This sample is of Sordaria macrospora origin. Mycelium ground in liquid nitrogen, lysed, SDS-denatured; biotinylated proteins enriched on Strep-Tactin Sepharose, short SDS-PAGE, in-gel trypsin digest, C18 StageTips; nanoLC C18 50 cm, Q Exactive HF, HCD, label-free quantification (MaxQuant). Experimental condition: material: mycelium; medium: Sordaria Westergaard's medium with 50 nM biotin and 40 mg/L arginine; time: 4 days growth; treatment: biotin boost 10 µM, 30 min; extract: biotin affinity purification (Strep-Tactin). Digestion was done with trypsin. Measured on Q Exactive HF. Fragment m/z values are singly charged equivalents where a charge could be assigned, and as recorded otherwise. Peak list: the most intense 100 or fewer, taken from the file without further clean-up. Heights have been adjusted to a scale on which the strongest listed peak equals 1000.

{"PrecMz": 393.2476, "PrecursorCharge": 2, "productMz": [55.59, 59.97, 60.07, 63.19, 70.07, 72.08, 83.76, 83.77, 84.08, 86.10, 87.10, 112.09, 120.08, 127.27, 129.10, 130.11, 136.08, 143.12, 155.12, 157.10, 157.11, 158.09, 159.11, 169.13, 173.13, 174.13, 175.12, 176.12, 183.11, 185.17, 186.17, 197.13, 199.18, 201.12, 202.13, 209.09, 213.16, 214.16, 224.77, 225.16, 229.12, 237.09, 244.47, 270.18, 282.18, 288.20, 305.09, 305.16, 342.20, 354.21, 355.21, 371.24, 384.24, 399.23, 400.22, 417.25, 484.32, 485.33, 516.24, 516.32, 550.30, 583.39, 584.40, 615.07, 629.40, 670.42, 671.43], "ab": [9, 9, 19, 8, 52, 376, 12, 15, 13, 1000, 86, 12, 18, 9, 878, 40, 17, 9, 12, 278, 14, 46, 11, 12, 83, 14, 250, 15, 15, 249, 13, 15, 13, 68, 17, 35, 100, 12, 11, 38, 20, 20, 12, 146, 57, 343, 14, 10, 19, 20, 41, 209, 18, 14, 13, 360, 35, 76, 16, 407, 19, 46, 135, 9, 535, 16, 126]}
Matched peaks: 72.08 V immonium; 86.10 L/I immonium; 87.10 L/I immonium M+1; 112.09 R-NH3 immonium; 129.10 a2; 130.11 a2 M+1; 157.10 b2; 158.09 y1-NH3; 175.12 y1; 176.12 y1 M+1; 185.17 internal VL-CO; 186.17 internal VL-CO M+1; 201.12 internal LD-CO; 202.13 internal LD-CO M+1; 213.16 internal VL; 214.16 internal VL M+1; 229.12 internal LD; 288.20 y2; 342.20 internal LDL; 384.24 parent-H2O++; 516.32 y4; 629.40 y5
Ranking:
#1 GVLDLIR, probability 70%
Measured neutral mass: 784.481 Da